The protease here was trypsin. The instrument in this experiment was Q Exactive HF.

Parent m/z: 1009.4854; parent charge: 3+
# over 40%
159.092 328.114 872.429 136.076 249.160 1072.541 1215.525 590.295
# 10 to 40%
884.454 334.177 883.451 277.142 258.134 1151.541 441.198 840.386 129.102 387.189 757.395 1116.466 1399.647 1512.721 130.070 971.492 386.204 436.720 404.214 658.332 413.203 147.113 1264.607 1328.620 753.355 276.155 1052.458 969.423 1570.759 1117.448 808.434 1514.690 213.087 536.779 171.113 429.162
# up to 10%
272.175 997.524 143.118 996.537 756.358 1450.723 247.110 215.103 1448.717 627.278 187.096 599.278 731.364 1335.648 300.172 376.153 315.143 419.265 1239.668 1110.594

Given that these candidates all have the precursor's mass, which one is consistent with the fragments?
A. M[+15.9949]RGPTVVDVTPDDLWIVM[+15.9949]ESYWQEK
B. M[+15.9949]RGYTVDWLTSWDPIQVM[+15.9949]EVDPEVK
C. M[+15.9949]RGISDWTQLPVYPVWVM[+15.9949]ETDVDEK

Candidate A. In terms of matched b and y ions, the counts are 20 for A, 2 for B and 2 for C.

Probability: 99%
Identified fragments: y1-H2O at 129.102, y2-NH3 2+ at 130.070, imm(Y) at 136.076, y1 at 147.113, imm(W) at 159.092, internal-PD at 213.087, internal-VD at 215.103, internal-VM[+15.9949] at 247.110, internal-LW-CO at 272.175, y2 at 276.155, internal-LW at 300.172, internal-WQ at 315.143, internal-PDD at 328.114, internal-VM[+15.9949]E at 376.153, y3-H2O at 386.204, y3-NH3 at 387.189, y3 at 404.214, internal-DVTP at 413.203, internal-TPDD at 429.162, b8 2+ at 436.720, b4-NH3 at 441.198, b10 2+ at 536.779, y4 at 590.295, internal-PDDLW at 627.278, b6 at 658.332, y5 at 753.355, b7 at 757.395, b8-CH4SO at 808.434, y6 at 840.386, b8 at 872.429, y7 at 969.423, b9 at 971.492, b10 at 1072.541, y8 at 1116.466, y9-CH4SO at 1151.541, y9 at 1215.525, y10 at 1328.620, b13-CH4SO at 1335.648, b13 at 1399.647, b14 at 1512.721, y11 at 1514.690